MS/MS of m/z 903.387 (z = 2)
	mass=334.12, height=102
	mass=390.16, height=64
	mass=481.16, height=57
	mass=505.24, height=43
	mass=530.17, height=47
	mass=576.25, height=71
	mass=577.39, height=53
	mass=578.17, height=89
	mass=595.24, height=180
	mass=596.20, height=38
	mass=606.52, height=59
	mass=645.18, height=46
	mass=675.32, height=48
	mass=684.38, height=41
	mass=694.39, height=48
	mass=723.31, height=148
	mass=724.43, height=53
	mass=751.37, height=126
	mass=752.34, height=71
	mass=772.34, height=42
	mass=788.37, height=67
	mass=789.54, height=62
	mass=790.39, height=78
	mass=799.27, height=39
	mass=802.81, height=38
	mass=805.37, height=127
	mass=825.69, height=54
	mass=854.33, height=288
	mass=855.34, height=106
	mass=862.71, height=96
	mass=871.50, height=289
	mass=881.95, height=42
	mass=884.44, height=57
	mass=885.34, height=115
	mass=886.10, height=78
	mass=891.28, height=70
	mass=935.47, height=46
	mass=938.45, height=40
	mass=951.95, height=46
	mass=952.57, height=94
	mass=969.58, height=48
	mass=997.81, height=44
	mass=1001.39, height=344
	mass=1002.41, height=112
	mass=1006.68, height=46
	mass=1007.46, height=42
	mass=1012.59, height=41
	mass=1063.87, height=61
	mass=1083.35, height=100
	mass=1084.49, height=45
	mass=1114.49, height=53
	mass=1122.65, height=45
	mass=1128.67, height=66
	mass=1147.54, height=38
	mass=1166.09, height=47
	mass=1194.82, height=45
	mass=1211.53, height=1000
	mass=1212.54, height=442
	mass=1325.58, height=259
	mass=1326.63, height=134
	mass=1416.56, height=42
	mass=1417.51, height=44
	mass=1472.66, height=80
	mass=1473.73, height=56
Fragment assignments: 390.16: y4; 505.24: y5 +D; 576.25: y6 +A; 723.31: y7 +M[+15.9949]; 854.33: y8 +M; 1001.39: y9 +F; 1114.49: y10 +I; 1211.53: y11 +P; 1325.58: y12 +N; 1472.66: y13 +F; 772.34: y14^2 +A; 334.12: b3 +M[+15.9949]DA; 481.16: b4 +F; 595.24: b5 +N; 805.37: b7 +PI; 952.57: b8 +F; 1083.35: b9 +M; 1416.56: b12 +M[+15.9949]AD; 578.17: b5-NH3; 675.32: b6-NH3; 788.37: b7-NH3; 935.47: b8-NH3; 596.20: b5 M+1; 724.43: y7 M+1; 855.34: y8 M+1; 1002.41: y9 M+1; 1084.49: b9 M+1; 1212.54: y11 M+1; 1326.63: y12 M+1; 1417.51: b12 M+1; 1473.73: y13 M+1
Plausible peptides:
1) M[+15.9949]DAFNPIFMM[+15.9949]ADSGAR (0.98)
Elemental formula: C76H116N20O25S3
Calculated mass: 1804.7583 Da
Matched intensity: 67%
Bond coverage: 11 of 15
Measured neutral mass: 1804.759 Da

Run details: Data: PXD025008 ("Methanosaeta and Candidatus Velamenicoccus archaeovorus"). Metaproteomics of a methanogenic limonene-degrading enrichment culture containing Methanosaeta and the Omnitrophica (OP3) epibiont Candidatus Velamenicoccus archaeovorus, to study its predatory metabolism. Two replicate cultures were split by differential centrifugation into three cell fractions (10kS cells, 100S aggregates, 100S cells), each separated by SDS-PAGE into 10 gel slices. Recorded for this sample: run type: fraction series; organism: Methanosaeta and Candidatus Velamenicoccus archaeovorus (enrichment culture); material: cells; medium: methanogenic medium with limonene as carbon source; extract: 10 000 S pellet (10kS cells); fraction: gel slice 01. Cleavage enzyme: trypsin. Run on LTQ Orbitrap Velos, fragmented with CID. Fragment m/z values are accurate only to about 0.5.